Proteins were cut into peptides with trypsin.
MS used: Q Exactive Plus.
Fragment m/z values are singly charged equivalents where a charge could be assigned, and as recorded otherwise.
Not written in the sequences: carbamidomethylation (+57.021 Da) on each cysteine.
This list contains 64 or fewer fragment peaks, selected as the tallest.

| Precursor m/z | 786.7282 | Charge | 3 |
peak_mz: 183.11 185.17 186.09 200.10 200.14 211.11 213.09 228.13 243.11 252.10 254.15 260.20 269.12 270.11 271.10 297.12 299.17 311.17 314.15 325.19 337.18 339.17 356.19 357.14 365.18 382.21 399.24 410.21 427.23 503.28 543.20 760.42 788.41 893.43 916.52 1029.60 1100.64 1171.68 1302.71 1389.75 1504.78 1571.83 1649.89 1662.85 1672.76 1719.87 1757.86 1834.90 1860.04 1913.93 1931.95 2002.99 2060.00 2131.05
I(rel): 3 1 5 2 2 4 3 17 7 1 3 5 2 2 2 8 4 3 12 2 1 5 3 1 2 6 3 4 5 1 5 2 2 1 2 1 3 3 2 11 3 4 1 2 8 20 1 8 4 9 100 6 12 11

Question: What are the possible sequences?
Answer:
- LNAGAPDGSADSMAALRSGLNELK 0.99

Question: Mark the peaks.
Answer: int. NA (186.09), int. AGA (200.10), a2 (200.14), b2-NH3 (211.11), int. PD (213.09), b2 (228.13), int. NAG (243.11), y2 (260.20), int. PDG (270.11), b3 (299.17), int. NAGA (314.15), b4-NH3 (339.17), b4 (356.19), int. PDGS (357.14), a5 (399.24), b5-NH3 (410.21), b5 (427.23), y4 (503.28), int. PDGSAD (543.20), y7 (760.42), y15²⁺ (788.41), y8 (916.52), y9 (1029.60), y10 (1100.64), y11 (1171.68), y12 (1302.71), y13 (1389.75), y14 (1504.78), y16 (1662.85), y17 (1719.87), y18 (1834.90), y19-H2O (1913.93), y19 (1931.95), y20 (2002.99), y21 (2060.00), y22 (2131.05)

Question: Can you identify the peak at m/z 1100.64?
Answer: That peak, m/z 1100.64, is y10: the last 10 residues (ALRSGLNELK), charge 1+.

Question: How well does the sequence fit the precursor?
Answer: That is an error of -0.7 ppm, since the calculated m/z is 786.7288.

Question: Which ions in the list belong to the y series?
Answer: y2, y4, y7, y8, y9, y10, y11, y12, y13, y14, y15, y16, y17, y18, y19, y20, y21 and y22.